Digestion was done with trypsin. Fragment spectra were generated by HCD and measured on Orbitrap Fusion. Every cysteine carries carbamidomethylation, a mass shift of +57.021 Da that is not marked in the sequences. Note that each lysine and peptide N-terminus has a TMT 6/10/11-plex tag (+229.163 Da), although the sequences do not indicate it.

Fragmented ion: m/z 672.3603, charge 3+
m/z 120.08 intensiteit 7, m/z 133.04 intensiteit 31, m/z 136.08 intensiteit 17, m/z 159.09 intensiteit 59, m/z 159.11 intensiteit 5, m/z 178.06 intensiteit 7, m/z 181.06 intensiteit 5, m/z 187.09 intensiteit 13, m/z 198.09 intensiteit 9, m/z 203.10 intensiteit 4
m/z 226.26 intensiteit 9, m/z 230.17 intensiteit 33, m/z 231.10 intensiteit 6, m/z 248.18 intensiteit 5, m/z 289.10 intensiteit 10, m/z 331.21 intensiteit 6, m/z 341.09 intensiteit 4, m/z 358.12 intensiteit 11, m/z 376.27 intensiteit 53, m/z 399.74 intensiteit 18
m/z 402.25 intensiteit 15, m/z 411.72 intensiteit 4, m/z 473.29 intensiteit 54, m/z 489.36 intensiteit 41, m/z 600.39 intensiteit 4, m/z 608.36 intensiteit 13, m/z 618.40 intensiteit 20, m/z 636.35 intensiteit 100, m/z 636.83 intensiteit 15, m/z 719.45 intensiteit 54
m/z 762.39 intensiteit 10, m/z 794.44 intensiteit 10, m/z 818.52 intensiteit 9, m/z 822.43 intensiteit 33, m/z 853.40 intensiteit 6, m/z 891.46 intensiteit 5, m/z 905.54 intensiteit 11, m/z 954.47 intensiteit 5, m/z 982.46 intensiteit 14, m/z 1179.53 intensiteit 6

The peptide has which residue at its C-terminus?
K, that is, lysine.

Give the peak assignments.
133.04 → imm C(cam)
136.08 → imm Y
159.09 → imm W
203.10 → int. TE-CO
230.17 → intact tag
231.10 → int. TE
289.10 → int. CQ
331.21 → b1
376.27 → y1
402.25 → b2
473.29 → b3
489.36 → y2
600.39 → y3-H2O
608.36 → a4
618.40 → y3
636.35 → b4
719.45 → y4
794.44 → a5
818.52 → y5
822.43 → b5
905.54 → y6
954.47 → a6
982.46 → b6
1179.53 → b8-H2O

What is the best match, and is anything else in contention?
TAAYWCQSVTELK
Probability: 0.99

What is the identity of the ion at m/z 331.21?
The signal at m/z 331.21 is annotated b1: the first residue (T), charge 1+.